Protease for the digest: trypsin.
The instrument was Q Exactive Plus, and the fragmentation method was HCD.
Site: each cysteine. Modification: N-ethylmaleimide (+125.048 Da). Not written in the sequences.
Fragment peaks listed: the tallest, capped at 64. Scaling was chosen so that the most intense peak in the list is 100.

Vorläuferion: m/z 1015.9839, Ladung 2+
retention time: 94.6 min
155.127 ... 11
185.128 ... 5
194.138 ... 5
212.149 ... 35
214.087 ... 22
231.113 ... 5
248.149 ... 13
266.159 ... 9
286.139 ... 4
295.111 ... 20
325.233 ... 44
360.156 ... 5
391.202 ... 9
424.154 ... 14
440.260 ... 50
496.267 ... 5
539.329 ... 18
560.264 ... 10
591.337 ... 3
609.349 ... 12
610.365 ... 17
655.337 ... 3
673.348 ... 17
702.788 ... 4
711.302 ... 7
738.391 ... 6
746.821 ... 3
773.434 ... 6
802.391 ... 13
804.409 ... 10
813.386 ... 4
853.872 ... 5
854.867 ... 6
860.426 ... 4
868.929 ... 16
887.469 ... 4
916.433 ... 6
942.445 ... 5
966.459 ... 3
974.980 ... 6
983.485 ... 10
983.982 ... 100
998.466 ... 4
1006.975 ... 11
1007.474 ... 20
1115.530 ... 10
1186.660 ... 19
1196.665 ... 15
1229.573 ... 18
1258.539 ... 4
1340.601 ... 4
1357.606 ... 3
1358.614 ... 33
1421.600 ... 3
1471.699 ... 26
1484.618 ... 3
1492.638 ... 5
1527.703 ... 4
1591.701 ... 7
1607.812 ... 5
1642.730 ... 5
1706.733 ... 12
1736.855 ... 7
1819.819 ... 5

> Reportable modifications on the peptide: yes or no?
Yes (oxidation on M2, a heavy SILAC label on K4 and a heavy SILAC label on K16).

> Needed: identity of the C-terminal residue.
K, lysine.

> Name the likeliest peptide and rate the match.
{"FM[Oxidation]EK[Label:13C(6)15N(2)]LENCNYAVDLGK[Label:13C(6)15N(2)]": 0.99}

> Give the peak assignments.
[(155.13, "y1"), (194.14, "y2-H2O"), (212.15, "y2"), (231.11, "b2-CH4SO"), (248.15, "internal EK[Label:13C(6)15N(2)]-H2O"), (266.16, "internal EK[Label:13C(6)15N(2)]"), (286.14, "internal AVD"), (295.11, "b2"), (325.23, "y3"), (360.16, "b3-CH4SO"), (424.15, "b3"), (440.26, "y4"), (496.27, "b4-CH4SO"), (539.33, "y5"), (560.26, "b4"), (609.35, "b5-CH4SO"), (610.37, "y6"), (655.34, "b5-H2O"), (673.35, "b5"), (702.79, "b10-NH3 2+"), (711.30, "b10 2+"), (738.39, "b6-CH4SO"), (746.82, "b11 2+"), (773.43, "y7"), (802.39, "b6"), (804.41, "y13 2+"), (853.87, "b13 2+"), (868.93, "y14 2+"), (887.47, "y8"), (916.43, "b7"), (942.45, "y15 2+"), (983.98, "parent-CH4SO 2+"), (1006.98, "parent-H2O 2+"), (1007.47, "parent-NH3 2+"), (1115.53, "y9"), (1229.57, "y10"), (1258.54, "b9"), (1340.60, "y11-H2O"), (1357.61, "b10-CH4SO"), (1358.61, "y11"), (1421.60, "b10"), (1471.70, "y12"), (1492.64, "b11"), (1527.70, "b12-CH4SO"), (1591.70, "b12"), (1607.81, "y13"), (1642.73, "b13-CH4SO"), (1706.73, "b13"), (1736.86, "y14"), (1819.82, "b14")]

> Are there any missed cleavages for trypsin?
Count: 0.